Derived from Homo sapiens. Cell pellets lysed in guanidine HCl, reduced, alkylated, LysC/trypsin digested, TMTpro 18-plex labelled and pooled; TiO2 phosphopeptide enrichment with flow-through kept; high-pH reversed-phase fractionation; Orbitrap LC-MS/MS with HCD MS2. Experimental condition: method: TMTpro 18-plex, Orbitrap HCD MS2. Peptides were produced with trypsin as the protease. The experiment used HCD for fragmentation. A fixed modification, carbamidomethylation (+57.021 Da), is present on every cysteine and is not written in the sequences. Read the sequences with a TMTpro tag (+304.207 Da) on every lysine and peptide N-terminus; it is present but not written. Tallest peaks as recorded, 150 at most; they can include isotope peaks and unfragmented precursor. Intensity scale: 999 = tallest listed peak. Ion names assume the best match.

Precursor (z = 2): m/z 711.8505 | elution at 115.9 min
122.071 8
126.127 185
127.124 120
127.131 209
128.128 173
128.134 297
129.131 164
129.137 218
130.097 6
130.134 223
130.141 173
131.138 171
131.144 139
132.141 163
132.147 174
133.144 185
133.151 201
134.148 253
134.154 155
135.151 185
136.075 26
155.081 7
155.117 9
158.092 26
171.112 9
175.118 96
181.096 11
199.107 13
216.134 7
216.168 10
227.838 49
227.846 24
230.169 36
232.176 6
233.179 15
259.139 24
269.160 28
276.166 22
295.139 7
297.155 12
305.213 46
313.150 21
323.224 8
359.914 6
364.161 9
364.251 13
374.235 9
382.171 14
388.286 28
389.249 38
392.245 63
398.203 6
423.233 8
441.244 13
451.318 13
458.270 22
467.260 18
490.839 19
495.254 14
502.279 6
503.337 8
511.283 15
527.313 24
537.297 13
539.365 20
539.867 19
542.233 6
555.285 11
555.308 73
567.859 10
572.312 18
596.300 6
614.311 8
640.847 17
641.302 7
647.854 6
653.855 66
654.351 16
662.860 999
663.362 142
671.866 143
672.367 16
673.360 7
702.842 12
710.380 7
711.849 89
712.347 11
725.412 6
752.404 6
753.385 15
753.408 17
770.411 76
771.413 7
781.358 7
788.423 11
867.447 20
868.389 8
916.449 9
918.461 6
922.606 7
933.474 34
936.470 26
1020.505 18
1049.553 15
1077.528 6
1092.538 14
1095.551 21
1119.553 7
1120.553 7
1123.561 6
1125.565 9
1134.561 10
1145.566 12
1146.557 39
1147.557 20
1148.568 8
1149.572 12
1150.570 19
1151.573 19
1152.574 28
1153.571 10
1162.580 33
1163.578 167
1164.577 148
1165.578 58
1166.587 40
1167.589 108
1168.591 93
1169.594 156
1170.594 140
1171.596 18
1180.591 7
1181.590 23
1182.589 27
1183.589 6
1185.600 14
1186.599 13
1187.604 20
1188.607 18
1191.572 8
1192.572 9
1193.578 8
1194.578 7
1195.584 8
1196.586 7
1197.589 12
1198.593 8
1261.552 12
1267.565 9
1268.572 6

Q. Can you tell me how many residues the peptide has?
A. Residues: 9.

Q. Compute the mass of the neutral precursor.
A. 1421.686 Da, from (m/z − 1.00728) × 2.

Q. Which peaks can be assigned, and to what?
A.
m/z 126.127: reporter
m/z 127.124: reporter
m/z 127.131: reporter
m/z 128.128: reporter
m/z 128.134: reporter
m/z 129.131: reporter
m/z 129.137: reporter
m/z 130.134: reporter
m/z 130.141: reporter
m/z 131.138: reporter
m/z 131.144: reporter
m/z 132.141: reporter
m/z 132.147: reporter
m/z 133.144: reporter
m/z 133.151: reporter
m/z 134.148: reporter
m/z 134.154: reporter
m/z 135.151: reporter
m/z 136.075: imm. Y
m/z 158.092: y1-NH3
m/z 171.112: internal-PT-CO
m/z 175.118: y1
m/z 181.096: internal-PT-H2O
m/z 199.107: internal-PT
m/z 259.139: y2-NH3
m/z 276.166: y2
m/z 295.139: internal-PTN-H2O
m/z 305.213: intact tag
m/z 313.150: internal-PTN
m/z 364.251: a1
m/z 389.249: y3
m/z 392.245: b1
m/z 458.270: y4-H3PO4
m/z 527.313: a2
m/z 537.297: b2-H2O
m/z 555.308: b2
m/z 572.312: y5-H3PO4
m/z 662.860: precursor-H3PO4 2+
m/z 663.362: precursor-H3PO4 2+ isotope
m/z 673.360: y6-H3PO4
m/z 702.842: precursor-H2O 2+
m/z 711.849: precursor 2+
m/z 712.347: precursor 2+ isotope
m/z 725.412: a4
m/z 753.408: b4
m/z 770.411: y7-H3PO4
m/z 771.413: y7-H3PO4 isotope
m/z 867.447: b5
m/z 868.389: y7
m/z 933.474: y8-H3PO4
m/z 936.470: b6-H3PO4
m/z 1049.553: b7-H3PO4

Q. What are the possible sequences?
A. SYPTNS[Phospho]LTR
Confidence: almost certain, 99%
Alternative assignments: -

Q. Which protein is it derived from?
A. Semaphorin-6A (SEMA6A, Q9H2E6), residues 919 to 927.

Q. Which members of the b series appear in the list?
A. b1, b2, b4 and b5.